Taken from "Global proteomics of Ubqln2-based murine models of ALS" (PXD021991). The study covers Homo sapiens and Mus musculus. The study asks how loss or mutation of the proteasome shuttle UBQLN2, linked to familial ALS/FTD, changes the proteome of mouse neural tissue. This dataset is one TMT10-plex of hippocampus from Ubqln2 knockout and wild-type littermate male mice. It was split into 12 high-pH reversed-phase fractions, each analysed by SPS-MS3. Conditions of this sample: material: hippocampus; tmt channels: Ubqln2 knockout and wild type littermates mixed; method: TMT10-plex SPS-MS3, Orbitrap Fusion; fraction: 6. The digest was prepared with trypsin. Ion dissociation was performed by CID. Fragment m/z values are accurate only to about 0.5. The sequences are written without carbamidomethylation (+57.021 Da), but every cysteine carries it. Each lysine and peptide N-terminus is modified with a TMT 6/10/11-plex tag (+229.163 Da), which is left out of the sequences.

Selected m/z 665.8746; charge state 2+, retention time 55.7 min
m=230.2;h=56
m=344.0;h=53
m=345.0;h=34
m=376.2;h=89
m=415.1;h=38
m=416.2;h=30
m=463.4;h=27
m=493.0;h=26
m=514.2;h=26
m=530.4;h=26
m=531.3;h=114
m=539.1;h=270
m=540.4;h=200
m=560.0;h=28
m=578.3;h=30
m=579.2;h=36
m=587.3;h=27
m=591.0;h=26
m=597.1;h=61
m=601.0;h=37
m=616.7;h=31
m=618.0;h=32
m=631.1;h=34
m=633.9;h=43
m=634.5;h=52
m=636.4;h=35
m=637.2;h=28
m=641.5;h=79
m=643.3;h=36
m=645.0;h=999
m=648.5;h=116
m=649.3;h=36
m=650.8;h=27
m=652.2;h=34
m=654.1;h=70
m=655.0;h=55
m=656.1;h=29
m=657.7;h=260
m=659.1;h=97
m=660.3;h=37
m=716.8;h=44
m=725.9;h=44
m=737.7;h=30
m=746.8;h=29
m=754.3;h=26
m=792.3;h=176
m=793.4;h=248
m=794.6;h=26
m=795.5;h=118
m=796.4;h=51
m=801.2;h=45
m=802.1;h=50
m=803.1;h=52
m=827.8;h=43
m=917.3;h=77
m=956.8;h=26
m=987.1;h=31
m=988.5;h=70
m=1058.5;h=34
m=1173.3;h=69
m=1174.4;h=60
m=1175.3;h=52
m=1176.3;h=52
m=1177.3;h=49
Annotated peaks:
ion	m/z
b1	344.0
y1	376.2
b2	415.1
y2	539.1
b3	578.3
y3	654.1
parent-NH3++	657.7
b4-H2O	659.1
b5	792.3
Match: NAYVDYK [good]
PTMs: only the fixed ones
Calculated mass: 1329.7334 Da
Cleavages seen: 6 of 6
Protein: Sperm-associated antigen 1 (Spag1, Q80ZX8)
Residues: 524-530
Protein's organism: Mus musculus
Stretches of unproven order: none